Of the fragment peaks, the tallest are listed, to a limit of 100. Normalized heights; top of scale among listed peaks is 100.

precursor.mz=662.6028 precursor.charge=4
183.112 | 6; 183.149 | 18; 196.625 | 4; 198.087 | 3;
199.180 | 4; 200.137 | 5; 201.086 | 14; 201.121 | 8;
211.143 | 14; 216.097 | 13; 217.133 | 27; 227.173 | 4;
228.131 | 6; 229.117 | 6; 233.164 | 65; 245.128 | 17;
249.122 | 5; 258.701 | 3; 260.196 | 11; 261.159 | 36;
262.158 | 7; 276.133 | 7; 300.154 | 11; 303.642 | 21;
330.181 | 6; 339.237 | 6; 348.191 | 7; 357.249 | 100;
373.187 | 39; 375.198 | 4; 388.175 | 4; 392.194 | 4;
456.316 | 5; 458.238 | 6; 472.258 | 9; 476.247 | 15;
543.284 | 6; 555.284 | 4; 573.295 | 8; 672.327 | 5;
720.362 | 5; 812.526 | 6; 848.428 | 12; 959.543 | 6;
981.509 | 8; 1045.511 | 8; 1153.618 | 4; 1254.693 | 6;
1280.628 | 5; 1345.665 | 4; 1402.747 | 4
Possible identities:
1) FLSQPFQVAEVFTGHM[Oxidation]GK[Carboxymethyl]LVPLK 70%
2) none of these 30%
Marked peaks: 183.11 is LS-H2O internal | 183.15 is PL-CO internal | 198.09 is SQ-H2O internal | 200.14 is QV-CO internal | 201.09 is AE internal | 201.12 is LS internal | 211.14 is PL internal | 216.10 is SQ internal | 217.13 is PF-CO internal | 228.13 is QV internal | 229.12 is EV internal | 233.16 is a2 | 245.13 is PF internal | 249.12 is FT internal | 260.20 is y2 | 261.16 is b2 | 276.13 is FQ internal | 300.15 is VAE internal | 330.18 is b3-H2O | 339.24 is y3-H2O | 348.19 is b3 | 357.25 is y3 | 373.19 is QPF internal | 375.20 is FQV internal | 456.32 is y4 | 458.24 is b4-H2O | 476.25 is b4 | 555.28 is b5-H2O | 573.30 is b5 | 720.36 is b6 | 812.53 is y7 | 848.43 is b7 | 959.54 is y8 | 1153.62 is y10 | 1254.69 is y11

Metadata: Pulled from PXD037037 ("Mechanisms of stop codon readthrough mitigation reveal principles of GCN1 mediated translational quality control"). Organisms in this study: Caenorhabditis elegans and Homo sapiens. Cleaved with trypsin. Measured on Q Exactive HF (HCD).